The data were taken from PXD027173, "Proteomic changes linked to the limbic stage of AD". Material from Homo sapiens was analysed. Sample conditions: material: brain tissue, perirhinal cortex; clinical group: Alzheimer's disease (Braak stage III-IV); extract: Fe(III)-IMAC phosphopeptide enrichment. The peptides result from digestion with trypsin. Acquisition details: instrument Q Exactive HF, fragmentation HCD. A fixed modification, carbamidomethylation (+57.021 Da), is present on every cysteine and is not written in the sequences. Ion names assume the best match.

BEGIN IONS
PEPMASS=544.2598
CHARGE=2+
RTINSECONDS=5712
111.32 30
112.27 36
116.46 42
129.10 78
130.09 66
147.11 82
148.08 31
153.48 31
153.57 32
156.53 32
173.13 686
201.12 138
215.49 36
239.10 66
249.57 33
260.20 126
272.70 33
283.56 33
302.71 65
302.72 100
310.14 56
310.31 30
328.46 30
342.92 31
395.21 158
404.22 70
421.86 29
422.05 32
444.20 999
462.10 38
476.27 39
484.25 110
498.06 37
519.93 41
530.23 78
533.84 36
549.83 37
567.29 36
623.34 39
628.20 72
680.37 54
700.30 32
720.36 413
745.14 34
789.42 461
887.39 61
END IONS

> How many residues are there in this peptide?
Residues: 9.

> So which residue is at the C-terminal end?
It is lysine (K).

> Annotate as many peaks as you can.
y1 +K (147.11), y2 +I (260.20), y4 +SE (476.27), y5 +F (623.34), y7 +PS[Phospho] (887.39), y7²⁺ (444.20), b2 +SL (201.12), y1-H2O (129.10), y1-NH3 (130.09), y7-H3PO4 (789.42), y7-H3PO4²⁺ (395.21), a2 (173.13), int(PS[Phospho]FSE) (628.20)

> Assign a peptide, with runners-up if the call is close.
SLPS[Phospho]FSEIK
ID confidence: confident

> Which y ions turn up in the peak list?
y1, y2, y4, y5 and y7.